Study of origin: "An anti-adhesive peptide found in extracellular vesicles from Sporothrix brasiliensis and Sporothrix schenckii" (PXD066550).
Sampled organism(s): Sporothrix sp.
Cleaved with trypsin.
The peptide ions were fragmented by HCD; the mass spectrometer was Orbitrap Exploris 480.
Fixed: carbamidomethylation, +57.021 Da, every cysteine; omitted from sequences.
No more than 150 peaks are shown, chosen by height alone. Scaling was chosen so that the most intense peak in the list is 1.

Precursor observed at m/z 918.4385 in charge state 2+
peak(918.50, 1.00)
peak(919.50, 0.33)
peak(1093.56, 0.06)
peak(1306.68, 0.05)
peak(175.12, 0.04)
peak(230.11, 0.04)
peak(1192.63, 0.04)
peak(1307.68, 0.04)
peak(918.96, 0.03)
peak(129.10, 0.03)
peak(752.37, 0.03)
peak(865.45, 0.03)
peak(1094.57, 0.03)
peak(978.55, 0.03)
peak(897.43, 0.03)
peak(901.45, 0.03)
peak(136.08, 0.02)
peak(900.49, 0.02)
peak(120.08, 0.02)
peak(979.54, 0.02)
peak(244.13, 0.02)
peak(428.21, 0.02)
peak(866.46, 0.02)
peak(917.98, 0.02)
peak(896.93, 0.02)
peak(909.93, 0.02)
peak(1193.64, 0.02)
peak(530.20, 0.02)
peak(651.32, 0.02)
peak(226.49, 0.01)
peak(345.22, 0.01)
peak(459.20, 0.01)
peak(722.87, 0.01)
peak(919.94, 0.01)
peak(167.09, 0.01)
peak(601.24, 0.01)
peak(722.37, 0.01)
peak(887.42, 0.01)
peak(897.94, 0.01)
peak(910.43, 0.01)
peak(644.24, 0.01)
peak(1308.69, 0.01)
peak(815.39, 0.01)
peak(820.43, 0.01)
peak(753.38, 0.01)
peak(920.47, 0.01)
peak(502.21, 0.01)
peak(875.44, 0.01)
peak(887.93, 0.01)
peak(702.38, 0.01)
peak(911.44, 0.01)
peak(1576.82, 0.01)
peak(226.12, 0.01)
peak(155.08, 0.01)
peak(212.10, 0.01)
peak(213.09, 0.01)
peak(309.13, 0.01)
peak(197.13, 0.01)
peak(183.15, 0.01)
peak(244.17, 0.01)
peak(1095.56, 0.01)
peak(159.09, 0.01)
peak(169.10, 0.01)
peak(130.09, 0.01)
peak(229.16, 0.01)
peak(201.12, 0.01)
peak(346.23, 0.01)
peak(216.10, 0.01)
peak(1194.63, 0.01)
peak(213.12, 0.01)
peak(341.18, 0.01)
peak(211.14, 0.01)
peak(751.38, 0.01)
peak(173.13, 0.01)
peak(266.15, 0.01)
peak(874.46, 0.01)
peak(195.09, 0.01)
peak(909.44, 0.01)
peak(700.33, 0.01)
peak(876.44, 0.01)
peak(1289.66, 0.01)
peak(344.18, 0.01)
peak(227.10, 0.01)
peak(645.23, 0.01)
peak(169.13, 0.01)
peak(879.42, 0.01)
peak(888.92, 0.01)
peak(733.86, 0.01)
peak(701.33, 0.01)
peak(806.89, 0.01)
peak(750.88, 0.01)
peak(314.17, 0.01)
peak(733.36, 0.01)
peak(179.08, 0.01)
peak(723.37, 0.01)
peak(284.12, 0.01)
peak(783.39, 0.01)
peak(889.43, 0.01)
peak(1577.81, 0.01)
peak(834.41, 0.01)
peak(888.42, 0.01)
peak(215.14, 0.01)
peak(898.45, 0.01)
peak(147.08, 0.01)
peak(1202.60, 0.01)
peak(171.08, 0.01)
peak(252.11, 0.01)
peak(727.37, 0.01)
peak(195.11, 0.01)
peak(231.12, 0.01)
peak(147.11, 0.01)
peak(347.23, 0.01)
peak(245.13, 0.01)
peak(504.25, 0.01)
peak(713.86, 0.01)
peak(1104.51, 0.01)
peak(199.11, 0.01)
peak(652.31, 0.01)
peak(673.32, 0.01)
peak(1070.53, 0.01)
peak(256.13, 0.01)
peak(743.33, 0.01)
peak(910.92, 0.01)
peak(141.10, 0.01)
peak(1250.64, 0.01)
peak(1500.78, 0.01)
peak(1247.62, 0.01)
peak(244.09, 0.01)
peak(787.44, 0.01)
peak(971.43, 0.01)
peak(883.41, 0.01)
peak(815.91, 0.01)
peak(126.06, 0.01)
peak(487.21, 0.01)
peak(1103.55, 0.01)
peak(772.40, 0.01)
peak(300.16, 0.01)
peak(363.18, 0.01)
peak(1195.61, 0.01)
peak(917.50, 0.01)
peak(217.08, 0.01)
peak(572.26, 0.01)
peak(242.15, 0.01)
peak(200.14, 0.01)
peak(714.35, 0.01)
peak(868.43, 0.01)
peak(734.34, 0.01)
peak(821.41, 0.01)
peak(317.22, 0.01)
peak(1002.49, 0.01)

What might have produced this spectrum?
1. (carb)-YEGHNVDILTFNQSR, probability 0.90

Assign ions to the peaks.
y(1) (175.12); y(4) (504.25); y(5) (651.32); y(6) (752.37); y(7) (865.45); y(8) (978.55); y(9) (1093.56); y(10) (1192.63); y(11) (1306.68); y(12)++ (722.37); y(13) (1500.78); y(13)++ (750.88); y(14)++ (815.39); b(4) (530.20); b(5) (644.24); b(8) (971.43); y(2)-NH3 (245.13); y(11)-NH3 (1289.66); y(12)-NH3++ (713.86); y(14)-NH3++ (806.89); a(1) (179.08); a(4) (502.21); p-H2O++ (909.44); p-NH3++ (909.93); int GHN (309.13); immonium F (120.08); immonium Y (136.08); y(12)-NH3++ 13C (714.35); y(12)++ 13C (722.87); y(12)++ 13C2 (723.37); y(6) 13C (753.38); y(7) 13C (866.46); p-NH3++ 13C (910.43); p-NH3++ 13C2 (910.92); y(9) 13C (1094.57); y(10) 13C (1193.64); y(11) 13C (1307.68); y(11) 13C2 (1308.69)

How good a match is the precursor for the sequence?
The error is +1.4 ppm, given a calculated m/z of 918.4372.

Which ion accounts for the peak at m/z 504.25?
mz=504.25; ion=y(4); description=the last 4 residues (NQSR), charge 1+

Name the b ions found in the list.
b4, b5 and b8.

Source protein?
UTP--glucose-1-phosphate uridylyltransferase (UGP1, A0ABP0BRR5, Sporothrix eucalyptigena), residues 198 to 212 (not unique: other genes encoding it, 1).